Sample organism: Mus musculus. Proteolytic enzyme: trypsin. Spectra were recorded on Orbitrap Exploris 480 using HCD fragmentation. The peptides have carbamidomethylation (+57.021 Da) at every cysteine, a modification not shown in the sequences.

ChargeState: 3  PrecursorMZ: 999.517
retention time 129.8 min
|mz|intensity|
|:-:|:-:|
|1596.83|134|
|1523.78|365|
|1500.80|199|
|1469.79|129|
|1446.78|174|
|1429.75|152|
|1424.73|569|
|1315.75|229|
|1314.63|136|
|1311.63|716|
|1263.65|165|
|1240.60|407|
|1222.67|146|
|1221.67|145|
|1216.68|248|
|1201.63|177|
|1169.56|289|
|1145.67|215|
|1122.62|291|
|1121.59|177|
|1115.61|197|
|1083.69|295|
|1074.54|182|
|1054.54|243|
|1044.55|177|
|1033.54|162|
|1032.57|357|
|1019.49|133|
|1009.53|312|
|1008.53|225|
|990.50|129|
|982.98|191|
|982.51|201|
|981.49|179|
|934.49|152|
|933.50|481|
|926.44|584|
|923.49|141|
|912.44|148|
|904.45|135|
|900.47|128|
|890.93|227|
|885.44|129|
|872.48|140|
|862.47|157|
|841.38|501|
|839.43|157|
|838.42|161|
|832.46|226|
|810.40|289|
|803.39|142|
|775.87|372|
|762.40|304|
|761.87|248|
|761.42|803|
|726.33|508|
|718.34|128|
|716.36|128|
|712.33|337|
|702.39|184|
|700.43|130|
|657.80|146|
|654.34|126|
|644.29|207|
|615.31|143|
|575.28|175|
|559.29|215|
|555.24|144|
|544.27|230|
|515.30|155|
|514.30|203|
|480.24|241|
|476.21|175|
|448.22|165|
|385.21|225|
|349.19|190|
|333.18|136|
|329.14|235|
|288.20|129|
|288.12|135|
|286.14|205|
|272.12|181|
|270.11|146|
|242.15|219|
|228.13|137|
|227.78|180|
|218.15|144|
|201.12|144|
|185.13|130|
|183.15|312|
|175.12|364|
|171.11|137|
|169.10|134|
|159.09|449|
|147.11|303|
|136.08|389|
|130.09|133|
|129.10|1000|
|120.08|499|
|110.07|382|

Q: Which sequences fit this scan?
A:
  DDLKGDLSGHFEHVMVALVTAPALFDAK - 90%

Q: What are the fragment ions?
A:
mz,ion
147.11,y1
218.15,y2
333.18,y3
480.24,y4
761.42,y7
832.46,y8
933.50,y9
1032.57,y10
1145.67,y11
1216.68,y12
1315.75,y13
1446.78,y14
644.29,b6
657.80,b12^2
726.33,b13^2
775.87,b14^2
841.38,b15^2
890.93,b16^2
926.44,b17^2
982.98,b18^2
129.10,y1-H2O
130.09,y1-NH3
201.12,y2-NH3
1074.54,b20-NH3^2
286.14,internal GDL
544.27,internal PALFD
615.31,internal PALFDA
110.07,imm(H)
120.08,imm(F)

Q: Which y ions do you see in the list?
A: y1, y2, y3, y4, y7, y8, y9, y10, y11, y12, y13 and y14.

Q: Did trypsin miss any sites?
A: The sequence shows 1: after K4.

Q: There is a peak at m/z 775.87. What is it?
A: m/z 775.87 is due to b14^2, that is, the first 14 residues (DDLKGDLSGHFEHV), charge 2+.

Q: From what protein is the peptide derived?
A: Annexin A3 (Anxa3, O35639), residues 70 to 97.